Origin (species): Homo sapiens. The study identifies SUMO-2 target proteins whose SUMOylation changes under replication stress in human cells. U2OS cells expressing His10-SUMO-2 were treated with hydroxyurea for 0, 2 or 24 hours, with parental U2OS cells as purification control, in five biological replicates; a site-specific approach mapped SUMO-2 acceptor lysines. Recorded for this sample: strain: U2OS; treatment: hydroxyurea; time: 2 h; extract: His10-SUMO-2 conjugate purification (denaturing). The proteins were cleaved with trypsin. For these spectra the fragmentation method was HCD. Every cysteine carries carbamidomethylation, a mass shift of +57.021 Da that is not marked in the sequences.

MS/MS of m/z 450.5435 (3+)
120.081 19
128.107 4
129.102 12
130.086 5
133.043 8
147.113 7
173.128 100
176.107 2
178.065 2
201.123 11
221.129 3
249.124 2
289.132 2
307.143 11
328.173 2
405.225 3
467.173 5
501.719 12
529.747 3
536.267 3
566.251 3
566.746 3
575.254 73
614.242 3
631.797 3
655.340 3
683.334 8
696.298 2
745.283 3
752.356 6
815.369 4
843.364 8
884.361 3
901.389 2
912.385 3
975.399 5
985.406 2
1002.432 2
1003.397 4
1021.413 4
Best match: SLFTRMFCCK [confident]
Elemental formula: C58H92N16O15S3
Calculated mass: 1348.6090 Da
Mass error: -0.3 ppm
Intensity explained: 83%
Backbone bonds with an ion: 9 of 9
From protein: Transcription initiation factor TFIID subunit 2 (TAF2, Q6P1X5)
Position in protein: 721-730
Protein's organism: Homo sapiens
Measured neutral mass: 1348.609 Da
Marked peaks:
ion	m/z
Imm-F	120.081
y1-H2O	129.102
y1-NH3	130.086
Imm-C(cam)	133.043
y1	147.113
a2	173.128
b2	201.123
internal FT-CO	221.129
internal FT	249.124
y2-H2O	289.132
y2	307.143
internal FTR	405.225
y3	467.173
y7²⁺	501.719
internal FTRM	536.267
y8-H2O²⁺	566.251
y8-NH3²⁺	566.746
y8²⁺	575.254
y4	614.242
y9²⁺	631.797
y5	745.283
y6-NH3	884.361
y6	901.389
y7-NH3	985.406
y7	1002.432